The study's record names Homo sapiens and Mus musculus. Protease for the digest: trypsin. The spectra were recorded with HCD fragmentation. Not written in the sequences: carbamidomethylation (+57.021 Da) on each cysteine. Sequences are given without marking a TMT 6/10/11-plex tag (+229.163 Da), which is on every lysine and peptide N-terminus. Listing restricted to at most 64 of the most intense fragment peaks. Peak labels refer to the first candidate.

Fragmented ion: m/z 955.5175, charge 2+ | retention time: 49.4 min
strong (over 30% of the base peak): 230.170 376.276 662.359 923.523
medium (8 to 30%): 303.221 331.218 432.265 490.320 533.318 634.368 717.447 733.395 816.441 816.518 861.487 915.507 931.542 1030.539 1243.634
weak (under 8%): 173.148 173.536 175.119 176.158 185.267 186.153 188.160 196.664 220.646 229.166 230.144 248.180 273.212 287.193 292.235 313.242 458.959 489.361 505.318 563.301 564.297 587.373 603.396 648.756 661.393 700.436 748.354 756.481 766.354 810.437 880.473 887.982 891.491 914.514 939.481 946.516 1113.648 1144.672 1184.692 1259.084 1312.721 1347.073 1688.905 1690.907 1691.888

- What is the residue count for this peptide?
  Number of residues: 13.

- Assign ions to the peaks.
  230.17 intact tag
303.22 a1+
331.22 b1+
376.28 y1+
432.27 b2+
490.32 y2+
505.32 a3+
533.32 b3+
603.40 y3+
662.36 b4+
717.45 y4+
733.40 b5+
816.52 y5+
914.51 y6-NH3+
923.52 parent-CH4SO++
931.54 y6+
946.52 parent-H2O++
1113.65 y8-CH4SO+
1184.69 y9-CH4SO+
1243.63 b10-CH4SO+

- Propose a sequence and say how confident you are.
  TTTEAM[+15.9949]VDVNINK, probability 99%

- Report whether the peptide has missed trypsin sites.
  There are none.

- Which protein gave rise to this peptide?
  3-hydroxy-3-methylglutaryl-coenzyme A reductase (Hmgcr, Q01237, Mus musculus), residues 722 to 734.